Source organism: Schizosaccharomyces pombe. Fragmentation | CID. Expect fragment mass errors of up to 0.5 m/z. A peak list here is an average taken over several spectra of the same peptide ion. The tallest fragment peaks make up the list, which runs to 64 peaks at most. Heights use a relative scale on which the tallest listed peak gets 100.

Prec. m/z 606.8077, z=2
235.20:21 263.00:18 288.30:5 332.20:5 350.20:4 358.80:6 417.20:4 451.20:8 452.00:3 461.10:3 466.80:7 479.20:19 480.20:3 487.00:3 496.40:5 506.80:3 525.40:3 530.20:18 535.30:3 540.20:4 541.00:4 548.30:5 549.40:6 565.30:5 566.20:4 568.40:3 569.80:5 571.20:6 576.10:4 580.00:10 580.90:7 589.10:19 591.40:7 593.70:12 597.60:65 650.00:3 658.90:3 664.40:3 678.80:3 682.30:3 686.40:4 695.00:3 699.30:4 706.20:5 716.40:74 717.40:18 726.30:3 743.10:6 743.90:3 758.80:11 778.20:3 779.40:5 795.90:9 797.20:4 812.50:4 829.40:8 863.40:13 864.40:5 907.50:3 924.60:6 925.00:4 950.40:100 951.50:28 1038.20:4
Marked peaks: 235.20 (a2) | 263.00 (b2) | 288.30 (y2) | 332.20 (b3-H2O) | 350.20 (b3) | 417.20 (y3) | 479.20 (b4-H2O) | 480.20 (b4-H2O iso1) | 530.20 (y4-H2O) | 548.30 (y4) | 597.60 (precursor-H2O^2) | 699.30 (y6-NH3) | 716.40 (y6) | 717.40 (y6 iso1) | 778.20 (b7-H2O) | 863.40 (y7) | 864.40 (y7 iso1) | 950.40 (y8) | 951.50 (y8 iso1)
Proposed sequence: YVSFPAMELR
Probability: 0.99
Alternatives: nothing close
Mods: none; Formula: C56H85N13O15S; Intensity explained: 64%; Backbone bonds with an ion: 6 of 9; Protein: Tyrosine--tRNA ligase, cytoplasmic (tys1, O14055)